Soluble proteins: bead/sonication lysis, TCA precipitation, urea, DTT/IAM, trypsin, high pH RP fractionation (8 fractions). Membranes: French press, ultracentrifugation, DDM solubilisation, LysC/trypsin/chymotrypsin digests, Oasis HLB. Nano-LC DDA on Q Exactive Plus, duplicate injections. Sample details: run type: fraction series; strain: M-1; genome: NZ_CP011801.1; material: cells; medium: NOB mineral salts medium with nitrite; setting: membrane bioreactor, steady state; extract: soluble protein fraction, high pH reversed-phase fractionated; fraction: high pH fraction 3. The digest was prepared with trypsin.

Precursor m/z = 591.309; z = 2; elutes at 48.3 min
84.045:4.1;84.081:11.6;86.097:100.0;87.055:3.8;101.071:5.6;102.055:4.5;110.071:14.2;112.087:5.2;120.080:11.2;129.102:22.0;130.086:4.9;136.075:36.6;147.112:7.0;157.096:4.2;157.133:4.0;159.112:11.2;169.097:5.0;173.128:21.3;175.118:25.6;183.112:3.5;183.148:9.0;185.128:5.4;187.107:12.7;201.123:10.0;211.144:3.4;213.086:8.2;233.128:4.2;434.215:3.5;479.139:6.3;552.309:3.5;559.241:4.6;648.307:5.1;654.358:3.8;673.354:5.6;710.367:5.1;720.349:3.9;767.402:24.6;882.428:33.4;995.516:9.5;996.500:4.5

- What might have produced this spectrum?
  VSIDGGTLTYR, very strong, 99%

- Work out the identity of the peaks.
  86.097: imm L/I
112.087: imm R-NH3
136.075: imm Y
159.112: a(2)
169.097: b(2)-H2O
173.128: internal SI-CO
175.118: y(1)
183.112: internal SI-H2O
187.107: b(2)
201.123: internal SI
552.309: y(4)
767.402: y(7)
882.428: y(8)
995.516: y(9)

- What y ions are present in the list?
  y1, y4, y7, y8 and y9.

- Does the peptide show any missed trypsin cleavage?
  There are none.

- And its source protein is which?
  AsmA domain-containing protein (NITMOv2_0201, A0A0K2G6P0), residues 160 to 170.

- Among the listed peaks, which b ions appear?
  b2.